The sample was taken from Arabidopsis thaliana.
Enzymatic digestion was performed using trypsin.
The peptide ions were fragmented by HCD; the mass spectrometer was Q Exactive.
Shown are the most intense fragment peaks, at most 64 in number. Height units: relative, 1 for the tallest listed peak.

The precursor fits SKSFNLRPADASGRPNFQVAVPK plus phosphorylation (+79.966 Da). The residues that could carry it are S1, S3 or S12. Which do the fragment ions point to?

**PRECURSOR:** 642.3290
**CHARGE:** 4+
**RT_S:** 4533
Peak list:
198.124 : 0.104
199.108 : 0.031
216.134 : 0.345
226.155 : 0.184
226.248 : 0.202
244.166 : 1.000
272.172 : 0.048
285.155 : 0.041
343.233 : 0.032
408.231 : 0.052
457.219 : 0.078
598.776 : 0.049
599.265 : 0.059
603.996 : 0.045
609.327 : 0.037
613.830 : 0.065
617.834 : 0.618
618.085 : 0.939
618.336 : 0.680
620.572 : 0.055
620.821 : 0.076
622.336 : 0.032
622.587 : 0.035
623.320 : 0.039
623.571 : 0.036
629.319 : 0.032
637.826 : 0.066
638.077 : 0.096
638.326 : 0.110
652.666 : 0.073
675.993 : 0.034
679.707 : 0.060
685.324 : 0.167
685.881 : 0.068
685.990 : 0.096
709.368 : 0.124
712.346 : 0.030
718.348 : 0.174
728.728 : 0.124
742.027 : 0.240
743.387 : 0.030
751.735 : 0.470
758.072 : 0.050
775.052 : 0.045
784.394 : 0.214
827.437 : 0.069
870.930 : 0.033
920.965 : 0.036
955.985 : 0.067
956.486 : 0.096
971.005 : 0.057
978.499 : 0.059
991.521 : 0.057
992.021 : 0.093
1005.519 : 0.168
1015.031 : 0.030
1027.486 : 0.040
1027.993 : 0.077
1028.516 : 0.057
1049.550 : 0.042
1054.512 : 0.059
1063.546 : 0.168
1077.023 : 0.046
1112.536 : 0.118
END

SKS[Phospho]FNLRPADASGRPNFQVAVPK, modified at S3. Placement on S3 fits b2 at 216.134 and y21(3+) at 784.394; placement on S1 does not. Judged by b7(2+) at 457.219, y20(3+) at 728.728 and y16(2+) at 827.437, the fit is to S3 and not to S12.

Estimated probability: 95%
Competing matches: S[Phospho]KSFNLRPADASGRPNFQVAVPK [5%]
Fragment ions for the first candidate: 198.124 b2-H2O, 199.108 b2-NH3, 216.134 b2, 226.155 y2-H2O, 244.166 y2, 285.155 b3-H3PO4, 343.233 y3, 408.231 b7-H3PO4(2+), 457.219 b7(2+), 598.776 b10(2+), 603.996 y17(3+), 617.834 precursor-H3PO4(4+), 618.085 precursor-H3PO4(4+) 13C, 618.336 precursor-H3PO4(4+) 13C2, 620.572 y22(4+), 620.821 y22(4+) 13C, 637.826 precursor-H2O(4+), 638.077 precursor-NH3(4+), 638.326 precursor-NH3(4+) 13C, 679.707 y19(3+), 685.324 b18(3+), 685.881 y13(2+), 718.348 b19(3+), 728.728 y20(3+), 742.027 b20(3+), 743.387 y14(2+), 775.052 b21(3+), 784.394 y21(3+), 827.437 y16(2+), 978.499 b18-H3PO4(2+), 1027.486 b18(2+), 1027.993 b18(2+) 13C, 1063.546 b20-H3PO4(2+), 1077.023 b19(2+), 1112.536 b20(2+)